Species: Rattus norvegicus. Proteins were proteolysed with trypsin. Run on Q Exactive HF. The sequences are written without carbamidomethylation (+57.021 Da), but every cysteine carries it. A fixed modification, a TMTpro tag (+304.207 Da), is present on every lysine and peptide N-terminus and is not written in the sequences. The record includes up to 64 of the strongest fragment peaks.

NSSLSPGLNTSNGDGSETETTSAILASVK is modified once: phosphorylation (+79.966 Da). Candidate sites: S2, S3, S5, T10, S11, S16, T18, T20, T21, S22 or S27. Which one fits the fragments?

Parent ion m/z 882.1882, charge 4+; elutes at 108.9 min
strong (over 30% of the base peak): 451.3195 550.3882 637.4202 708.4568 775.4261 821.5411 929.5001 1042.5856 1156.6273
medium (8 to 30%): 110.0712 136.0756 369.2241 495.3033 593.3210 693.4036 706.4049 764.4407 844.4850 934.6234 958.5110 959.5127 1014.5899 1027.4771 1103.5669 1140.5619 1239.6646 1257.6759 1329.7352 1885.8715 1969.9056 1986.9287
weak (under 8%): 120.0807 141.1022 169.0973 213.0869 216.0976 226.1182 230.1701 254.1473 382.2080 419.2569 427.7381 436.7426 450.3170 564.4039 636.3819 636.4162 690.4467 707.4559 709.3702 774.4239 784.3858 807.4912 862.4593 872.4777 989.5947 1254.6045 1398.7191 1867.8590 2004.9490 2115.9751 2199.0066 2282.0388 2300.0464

S5 is the modified position, so the peptide reads NSSLS(+79.97)PGLNTSNGDGSETETTSAILASVK. Modification at S5 explains b3 at 593.3210 and b4 at 706.4049; modification at S3 does not. S5 accounts for b3 at 593.3210 and b4 at 706.4049, which S2 cannot do. For b7 at 1027.4771, b8 at 1140.5619 and b9 at 1254.6045, S5 gives a match and placement on T10 gives none.

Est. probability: 0.99
Fragment ions:
m/z 451.32: y1
m/z 550.39: y2
m/z 637.42: y3
m/z 708.46: y4
m/z 821.54: y5
m/z 934.62: y6
m/z 419.26: b1
m/z 593.32: b3
m/z 706.40: b4
m/z 1027.48: b7
m/z 1140.56: b8
m/z 1254.60: b9
m/z 690.45: y4-H2O
m/z 862.46: y14-NH3 2+
m/z 775.43: b5-H3PO4
m/z 872.48: b6-H3PO4
m/z 929.50: b7-H3PO4
m/z 1042.59: b8-H3PO4
m/z 1156.63: b9-H3PO4
m/z 1257.68: b10-H3PO4
m/z 2004.95: b18-H3PO4
m/z 216.10: int NT
m/z 382.21: int PGLN